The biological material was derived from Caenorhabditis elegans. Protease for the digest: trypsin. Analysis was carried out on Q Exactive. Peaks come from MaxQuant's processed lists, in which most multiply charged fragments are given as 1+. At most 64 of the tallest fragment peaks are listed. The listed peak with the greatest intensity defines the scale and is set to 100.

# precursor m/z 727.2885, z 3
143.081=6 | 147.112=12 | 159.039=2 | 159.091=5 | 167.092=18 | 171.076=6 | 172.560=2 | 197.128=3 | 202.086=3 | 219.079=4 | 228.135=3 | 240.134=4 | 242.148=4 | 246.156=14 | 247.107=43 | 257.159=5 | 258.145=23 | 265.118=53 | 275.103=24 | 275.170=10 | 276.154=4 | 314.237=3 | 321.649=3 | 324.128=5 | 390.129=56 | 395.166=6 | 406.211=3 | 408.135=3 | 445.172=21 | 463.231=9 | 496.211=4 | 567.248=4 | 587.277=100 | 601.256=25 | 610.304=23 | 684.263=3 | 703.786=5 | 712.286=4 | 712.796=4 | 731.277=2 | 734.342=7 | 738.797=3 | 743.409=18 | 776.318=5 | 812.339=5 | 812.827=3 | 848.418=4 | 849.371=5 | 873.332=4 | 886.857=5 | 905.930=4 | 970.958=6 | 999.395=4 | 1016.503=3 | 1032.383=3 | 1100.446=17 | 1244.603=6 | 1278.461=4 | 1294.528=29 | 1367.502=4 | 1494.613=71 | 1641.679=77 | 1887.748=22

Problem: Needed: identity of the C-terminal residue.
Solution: K = lysine.

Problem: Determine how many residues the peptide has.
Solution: 17 amino acid residues.

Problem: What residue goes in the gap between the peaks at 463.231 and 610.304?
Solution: The gap equals 147.073 and corresponds to phenylalanine (F), which has a residue mass of 147.068.

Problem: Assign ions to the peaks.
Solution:
m/z 1641.68: y13
m/z 1494.61: y12
m/z 390.13: b3-H2O
m/z 265.12: a2
m/z 1294.53: y10
m/z 275.10: b2-H2O
m/z 258.15: y2-NH3
m/z 610.30: y5
m/z 1887.75: y15
m/z 1100.45: y9
m/z 147.11: y1
m/z 275.17: y2
m/z 463.23: y4
m/z 395.17: internal AEH(+57.02)
m/z 886.86: y14^2
m/z 324.13: internal EH(+57.02)
m/z 257.16: y2-H2O
m/z 703.79: y11-NH3^2
m/z 812.34: y13-H2O^2
m/z 712.29: y11^2
m/z 496.21: internal AEH(+57.02)T
m/z 999.40: y8
m/z 738.80: y12-H2O^2
m/z 406.21: y3
m/z 812.83: y13-NH3^2
m/z 408.14: b3

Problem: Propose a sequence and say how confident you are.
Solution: EYDMFAEH(+57.02)TC(+57.02)NDFGMQK
ID confidence: fairly confident
Close rivals: none